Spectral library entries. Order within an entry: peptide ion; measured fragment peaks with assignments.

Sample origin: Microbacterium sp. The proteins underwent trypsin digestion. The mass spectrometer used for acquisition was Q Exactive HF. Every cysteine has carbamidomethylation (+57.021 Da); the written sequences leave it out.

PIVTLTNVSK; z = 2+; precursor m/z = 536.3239
84.045,15 / 84.081,59 imm K-NH3 / 86.097,177 imm L/I /
110.072,26 / 120.081,13 / 129.102,99 y1-H2O /
130.087,11 y1-NH3 / 136.076,31 / 147.113,52 y1 /
159.077,14 / 167.056,37 / 169.134,14 /
175.119,49 / 183.149,1000 a2 / 185.165,31 int. IV-CO /
187.145,40 int. TL-CO / 197.129,13 int. TL-H2O / 201.123,14 int. VT /
211.144,543 b2 / 213.160,10 int. IV / 215.140,39 int. TL /
216.099,42 int. TN / 216.135,29 y2-H2O / 234.144,94 y2 /
239.095,11 / 296.196,15 / 299.061,118 /
310.212,67 b3 / 315.165,11 int. TNV / 333.212,29 y3 /
393.250,13 b4-H2O / 411.259,13 b4 / 415.037,15 /
415.258,13 int. VTLT / 428.251,14 int. LTNV / 430.231,13 y4-NH3 /
447.259,41 y4 / 501.307,11 / 511.288,26 /
512.271,11 / 529.301,56 / 531.278,12 y5-NH3 /
548.305,85 y5 / 610.357,16 / 611.346,12 /
628.361,34 / 661.391,41 y6 / 744.423,14 y7-H2O /
762.435,210 y7 / 843.498,12 y8-H2O / 861.505,328 y8 /
974.585,68 y9
Probability: 0.99

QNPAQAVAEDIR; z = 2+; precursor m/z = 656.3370
101.071,119 a1 / 169.097,94 int. PA / 175.119,301 y1 /
181.061,103 / 198.088,290 / 213.709,105 /
225.098,354 b2-H2O / 226.083,287 b2-NH3 / 243.109,157 b2 /
288.202,1000 y2 / 297.157,282 int. PAQ / 323.135,142 b3-NH3 /
532.273,108 y4 / 603.308,130 y5 / 613.331,108 /
702.380,109 y6 / 773.415,573 y7 / 901.474,280 y8 /
972.512,98 y9 / 1069.567,759 y10
Probability: 0.99